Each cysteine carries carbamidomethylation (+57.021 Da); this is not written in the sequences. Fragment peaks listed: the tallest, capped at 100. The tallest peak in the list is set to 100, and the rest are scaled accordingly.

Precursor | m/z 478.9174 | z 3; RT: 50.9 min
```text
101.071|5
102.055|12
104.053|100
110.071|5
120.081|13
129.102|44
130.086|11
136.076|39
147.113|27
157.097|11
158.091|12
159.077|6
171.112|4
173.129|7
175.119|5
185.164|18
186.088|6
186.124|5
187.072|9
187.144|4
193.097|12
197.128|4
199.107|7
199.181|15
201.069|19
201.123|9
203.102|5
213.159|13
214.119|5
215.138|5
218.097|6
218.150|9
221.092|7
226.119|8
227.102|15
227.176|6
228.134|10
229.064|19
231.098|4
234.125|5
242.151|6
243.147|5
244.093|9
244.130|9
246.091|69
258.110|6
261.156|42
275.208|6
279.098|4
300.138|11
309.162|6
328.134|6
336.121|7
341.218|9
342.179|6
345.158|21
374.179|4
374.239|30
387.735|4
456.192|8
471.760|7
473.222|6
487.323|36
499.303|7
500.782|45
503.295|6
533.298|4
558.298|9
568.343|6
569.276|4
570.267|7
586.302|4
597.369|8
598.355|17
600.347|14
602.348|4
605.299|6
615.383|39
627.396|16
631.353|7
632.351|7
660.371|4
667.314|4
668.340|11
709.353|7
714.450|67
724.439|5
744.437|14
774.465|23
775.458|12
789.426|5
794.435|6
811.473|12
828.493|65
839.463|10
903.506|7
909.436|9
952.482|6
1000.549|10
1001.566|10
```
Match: VGYDPEFGARPVK 0.99
Modifications: none | Formula: C66H99N17O19 | Error: +0.0 ppm | Measured neutral mass: 1433.730 Da | Residues the ladder does not order: G8-V12
Fragment ions: 147.113: y1; 627.396: y6; 774.465: y7; 387.735: y7^2; 903.506: y8; 1000.549: y9; 500.782: y9^2; 558.298: y10^2; 668.340: y12^2; 157.097: b2; 130.086: y1-NH3; 129.102: a2; 336.121: internal-GYD; 102.055: E immonium; 120.081: F immonium; 136.076: Y immonium

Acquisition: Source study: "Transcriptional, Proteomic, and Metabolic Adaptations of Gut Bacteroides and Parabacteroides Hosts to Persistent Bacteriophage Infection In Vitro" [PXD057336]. The proteins had been digested by trypsin. MS/MS on Orbitrap Exploris 480, fragmentation by HCD.